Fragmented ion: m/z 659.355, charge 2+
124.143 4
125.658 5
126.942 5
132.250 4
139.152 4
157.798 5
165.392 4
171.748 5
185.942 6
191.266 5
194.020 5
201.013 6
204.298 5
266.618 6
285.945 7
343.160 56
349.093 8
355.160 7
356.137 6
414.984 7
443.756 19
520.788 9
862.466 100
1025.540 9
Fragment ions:
- 862.466: y8
- 343.160: b3 +LND
- 355.160: int. PGAE
Peptide candidates:
1. LNDLPGAETLFK (60%)
2. something else (40%)
Measured neutral mass: 1316.695 Da

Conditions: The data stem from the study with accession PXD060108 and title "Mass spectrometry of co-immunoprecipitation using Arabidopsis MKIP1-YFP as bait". The analysed material came from Arabidopsis thaliana. Digestion protease: trypsin. The measurements were made on Q Exactive. These are deconvoluted peaks, so an ion of higher charge, the precursor included, can appear at its 1+ m/z.